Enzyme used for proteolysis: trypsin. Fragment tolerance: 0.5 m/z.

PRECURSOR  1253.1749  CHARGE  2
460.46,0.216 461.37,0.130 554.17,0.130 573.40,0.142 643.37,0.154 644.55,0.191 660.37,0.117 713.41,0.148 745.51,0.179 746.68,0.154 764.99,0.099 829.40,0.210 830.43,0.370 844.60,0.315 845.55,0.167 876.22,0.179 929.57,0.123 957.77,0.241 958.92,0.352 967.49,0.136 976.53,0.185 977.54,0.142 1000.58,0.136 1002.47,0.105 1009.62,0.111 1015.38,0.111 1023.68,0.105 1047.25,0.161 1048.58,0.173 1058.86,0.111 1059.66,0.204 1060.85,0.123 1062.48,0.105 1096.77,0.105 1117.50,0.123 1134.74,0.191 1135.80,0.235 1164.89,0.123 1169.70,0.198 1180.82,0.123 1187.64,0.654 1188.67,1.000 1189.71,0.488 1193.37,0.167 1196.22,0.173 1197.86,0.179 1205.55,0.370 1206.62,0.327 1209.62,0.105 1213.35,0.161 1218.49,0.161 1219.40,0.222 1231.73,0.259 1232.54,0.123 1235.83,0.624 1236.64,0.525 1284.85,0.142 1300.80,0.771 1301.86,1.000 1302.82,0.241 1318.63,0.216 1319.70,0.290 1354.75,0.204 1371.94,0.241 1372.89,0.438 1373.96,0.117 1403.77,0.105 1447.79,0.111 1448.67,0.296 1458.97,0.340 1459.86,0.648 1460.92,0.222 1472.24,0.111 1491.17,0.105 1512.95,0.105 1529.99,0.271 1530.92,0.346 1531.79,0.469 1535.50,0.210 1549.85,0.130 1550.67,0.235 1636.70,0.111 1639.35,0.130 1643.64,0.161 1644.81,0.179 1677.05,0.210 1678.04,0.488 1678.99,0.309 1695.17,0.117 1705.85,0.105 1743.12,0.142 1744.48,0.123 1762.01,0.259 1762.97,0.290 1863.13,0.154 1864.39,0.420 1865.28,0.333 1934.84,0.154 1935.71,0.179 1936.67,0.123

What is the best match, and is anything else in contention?
AVQDASAGEFASAIETLVTAISLIK
Confidence: firm

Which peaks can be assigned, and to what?
  1300.80 y12
  1187.64 y11
  1205.55 b13
  1458.97 y14
  1206.62 b13 isotope
  844.60 y8
  1529.99 y15
  957.77 y9
  1371.94 y13
  460.46 y4
  1318.63 b14
  829.40 b9
  1677.05 y16
  1169.70 y11-H2O
  644.55 y6
  976.53 b10
  745.51 y7
  1644.81 b17-NH3
  845.55 y8 isotope
  643.37 b7
  1863.13 y18
  573.40 y5
  977.54 b10 isotope
  1117.50 b12-NH3
  1447.79 b15
  1512.95 y15-NH3

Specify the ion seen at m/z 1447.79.
The signal at m/z 1447.79 is annotated b15: the first 15 residues (AVQDASAGEFASAIE), charge 1+.

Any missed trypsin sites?
There are none.

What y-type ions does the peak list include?
y4, y5, y6, y7, y8, y9, y11, y12, y13, y14, y15, y16 and y18.